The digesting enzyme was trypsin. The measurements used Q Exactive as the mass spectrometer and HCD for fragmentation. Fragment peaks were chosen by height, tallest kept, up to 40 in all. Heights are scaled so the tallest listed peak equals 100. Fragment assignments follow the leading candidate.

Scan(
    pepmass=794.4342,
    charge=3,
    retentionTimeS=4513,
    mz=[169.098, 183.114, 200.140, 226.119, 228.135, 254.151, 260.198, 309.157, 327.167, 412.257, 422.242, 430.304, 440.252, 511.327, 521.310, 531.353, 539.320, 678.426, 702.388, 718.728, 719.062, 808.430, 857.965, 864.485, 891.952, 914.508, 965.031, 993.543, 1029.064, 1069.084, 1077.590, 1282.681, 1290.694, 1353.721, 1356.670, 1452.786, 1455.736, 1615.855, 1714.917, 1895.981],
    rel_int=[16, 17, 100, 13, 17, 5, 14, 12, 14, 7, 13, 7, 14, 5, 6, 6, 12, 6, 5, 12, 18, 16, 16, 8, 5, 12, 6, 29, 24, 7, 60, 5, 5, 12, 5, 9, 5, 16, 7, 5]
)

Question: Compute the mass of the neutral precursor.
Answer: That works out to 2380.281 Da: (m/z − 1.00728) × 3.

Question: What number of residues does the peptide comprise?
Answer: The peptide has 22 residues.

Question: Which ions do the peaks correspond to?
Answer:
260.198 → y2
430.304 → y4
531.353 → y5
678.426 → y6
864.485 → y8
1282.681 → y11
1353.721 → y12
1452.786 → y13
1615.855 → y14
808.430 → y14++
1714.917 → y15
857.965 → y15++
914.508 → y16++
965.031 → y17++
993.543 → y18++
1029.064 → y19++
1077.590 → y20++
718.728 → y20+++
228.135 → b2
1069.084 → y20-NH3++
200.140 → a2
169.098 → internal-PA
226.119 → internal-PAG
327.167 → internal-PAGT
440.252 → internal-PAGTL
539.320 → internal-PAGTLV
719.062 → y20+++ isotope

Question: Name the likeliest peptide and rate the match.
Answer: NIPAGTLVYVAFRDGEFTGLLK [0.99]